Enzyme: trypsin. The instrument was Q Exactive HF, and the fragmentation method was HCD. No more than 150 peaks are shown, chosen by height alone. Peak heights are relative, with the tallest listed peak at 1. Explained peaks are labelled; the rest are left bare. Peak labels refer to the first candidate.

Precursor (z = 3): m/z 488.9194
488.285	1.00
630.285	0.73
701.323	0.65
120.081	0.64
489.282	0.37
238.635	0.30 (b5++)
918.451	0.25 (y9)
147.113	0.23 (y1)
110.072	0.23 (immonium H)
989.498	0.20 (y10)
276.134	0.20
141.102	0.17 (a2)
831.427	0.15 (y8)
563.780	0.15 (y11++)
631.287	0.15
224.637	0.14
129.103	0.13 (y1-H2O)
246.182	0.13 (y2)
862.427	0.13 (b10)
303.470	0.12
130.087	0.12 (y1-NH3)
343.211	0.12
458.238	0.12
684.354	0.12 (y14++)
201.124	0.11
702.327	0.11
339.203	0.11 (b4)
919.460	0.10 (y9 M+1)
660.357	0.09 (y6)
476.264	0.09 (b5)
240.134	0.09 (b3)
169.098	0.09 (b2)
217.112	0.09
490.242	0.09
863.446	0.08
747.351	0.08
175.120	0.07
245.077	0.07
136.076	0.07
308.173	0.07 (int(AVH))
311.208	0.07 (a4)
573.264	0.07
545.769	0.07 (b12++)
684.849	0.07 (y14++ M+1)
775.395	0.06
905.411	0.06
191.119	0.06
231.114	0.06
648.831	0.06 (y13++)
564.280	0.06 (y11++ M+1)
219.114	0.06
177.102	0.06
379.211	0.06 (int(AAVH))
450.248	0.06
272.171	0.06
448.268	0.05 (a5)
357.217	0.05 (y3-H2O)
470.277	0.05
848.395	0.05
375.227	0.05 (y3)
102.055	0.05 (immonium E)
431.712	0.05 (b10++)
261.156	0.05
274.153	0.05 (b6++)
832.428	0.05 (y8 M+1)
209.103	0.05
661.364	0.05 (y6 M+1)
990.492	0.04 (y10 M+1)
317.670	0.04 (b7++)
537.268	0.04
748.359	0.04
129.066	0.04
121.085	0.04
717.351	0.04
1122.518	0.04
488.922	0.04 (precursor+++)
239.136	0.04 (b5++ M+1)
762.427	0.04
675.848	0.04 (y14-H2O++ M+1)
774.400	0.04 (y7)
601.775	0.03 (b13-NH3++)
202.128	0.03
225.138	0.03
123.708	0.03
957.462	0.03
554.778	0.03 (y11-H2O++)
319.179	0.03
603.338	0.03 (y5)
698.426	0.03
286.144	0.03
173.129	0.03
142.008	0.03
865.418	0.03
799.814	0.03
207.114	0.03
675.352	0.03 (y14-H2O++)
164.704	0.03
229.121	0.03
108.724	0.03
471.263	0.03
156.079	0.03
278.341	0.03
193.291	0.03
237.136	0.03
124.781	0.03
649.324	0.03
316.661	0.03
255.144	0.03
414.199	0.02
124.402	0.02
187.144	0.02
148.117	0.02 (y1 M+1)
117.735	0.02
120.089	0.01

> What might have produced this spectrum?
PAAVHASGNGLDEVK
Confidence: 99%

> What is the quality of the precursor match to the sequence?
A theoretical m/z of 488.9196 puts the error at -0.3 ppm.

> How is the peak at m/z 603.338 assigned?
Ion y5 is the peak at m/z 603.338: the last 5 residues (LDEVK), charge 1+.